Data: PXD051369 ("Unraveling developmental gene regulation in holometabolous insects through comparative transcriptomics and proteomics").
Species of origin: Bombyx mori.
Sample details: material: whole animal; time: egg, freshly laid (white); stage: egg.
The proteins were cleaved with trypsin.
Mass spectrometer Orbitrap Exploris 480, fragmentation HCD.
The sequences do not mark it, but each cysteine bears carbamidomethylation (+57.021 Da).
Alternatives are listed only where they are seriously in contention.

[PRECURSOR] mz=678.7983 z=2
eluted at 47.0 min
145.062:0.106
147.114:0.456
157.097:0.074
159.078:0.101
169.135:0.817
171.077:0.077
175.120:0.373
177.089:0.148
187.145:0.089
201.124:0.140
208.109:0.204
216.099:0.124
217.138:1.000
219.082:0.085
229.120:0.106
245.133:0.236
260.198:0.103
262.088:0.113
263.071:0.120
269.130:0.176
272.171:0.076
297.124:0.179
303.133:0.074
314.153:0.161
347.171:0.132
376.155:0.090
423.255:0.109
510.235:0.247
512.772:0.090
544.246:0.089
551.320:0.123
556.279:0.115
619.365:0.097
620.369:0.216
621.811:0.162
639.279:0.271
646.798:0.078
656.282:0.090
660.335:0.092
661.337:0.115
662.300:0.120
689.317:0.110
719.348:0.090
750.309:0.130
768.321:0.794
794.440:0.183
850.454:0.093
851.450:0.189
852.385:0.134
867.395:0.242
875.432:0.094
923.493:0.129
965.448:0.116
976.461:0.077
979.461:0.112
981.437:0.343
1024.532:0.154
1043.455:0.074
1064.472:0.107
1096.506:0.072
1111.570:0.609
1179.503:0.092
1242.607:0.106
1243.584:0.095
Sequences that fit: {"LDM(ox)NVEEYGDR": "90%"}
Molecular formula: C55H85N15O23S
Calculated mass: 1355.5663 Da
Error: +11.6 ppm
Share of listed intensity explained: 27%
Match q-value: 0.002
Measured neutral mass: 1355.582 Da
Ions assigned: 175.120 -> y1, 201.124 -> a2, 229.120 -> b2, 347.171 -> y3, 376.155 -> b3, 510.235 -> y4, 639.279 -> y5, 646.798 -> p-CH4SO(2+), 750.309 -> y6-H2O, 768.321 -> y6, 867.395 -> y7, 981.437 -> y8, 1064.472 -> y9-CH4SO, 1179.503 -> y10-CH4SO
Probable co-eluting peptide: IMSTEDKQYLK (2+), giving 147.114 -> y1, 245.133 -> b2, 260.198 -> y2, 551.320 -> y4, 923.493 -> y7, 1024.532 -> y8, 1096.506 -> b9, 1111.570 -> y9, 1242.607 -> y10